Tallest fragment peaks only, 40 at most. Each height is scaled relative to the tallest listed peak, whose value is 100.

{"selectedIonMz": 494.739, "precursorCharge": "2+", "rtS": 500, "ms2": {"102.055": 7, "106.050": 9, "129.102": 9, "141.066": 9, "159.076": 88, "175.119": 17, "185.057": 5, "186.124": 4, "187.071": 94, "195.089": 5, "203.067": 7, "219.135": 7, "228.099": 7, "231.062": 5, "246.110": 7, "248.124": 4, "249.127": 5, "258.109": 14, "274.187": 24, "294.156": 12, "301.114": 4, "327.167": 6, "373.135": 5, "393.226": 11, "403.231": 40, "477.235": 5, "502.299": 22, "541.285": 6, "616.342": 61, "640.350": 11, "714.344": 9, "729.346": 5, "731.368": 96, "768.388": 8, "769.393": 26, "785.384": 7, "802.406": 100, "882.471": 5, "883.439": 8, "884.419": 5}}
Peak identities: imm E = 102.055, a2 = 159.076, y1 = 175.119, b2 = 187.071, b3 = 258.109, y2 = 274.187, int ADN = 301.114, b4 = 373.135, y3 = 403.231, y4 = 502.299, y5 = 616.342, y6-17 = 714.344, y6 = 731.368, y7-17 = 785.384, y7 = 802.406
Candidate: DAADNVEVR
Confidence in the match: secure, 99%
Modifications: none | Molecular formula: C39H65N13O17 | Matched intensity: 76% | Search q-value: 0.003 | Observed mass: 987.463 Da

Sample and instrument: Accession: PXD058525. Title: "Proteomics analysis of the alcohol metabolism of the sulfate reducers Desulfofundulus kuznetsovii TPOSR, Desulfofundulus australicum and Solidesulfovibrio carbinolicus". Conditions of this sample: organism: Desulfofundulus kuznetsovii; strain: TPOSR; material: cells; genotype: wild type; treatment: electron donor: butanol; dose: 5 mM; medium: sulfate basal medium with cobalt and vitamin B12; time: mid-exponential phase; setting: 55 °C. Proteins were cut into peptides with trypsin. Measured on Orbitrap Exploris 480 (HCD).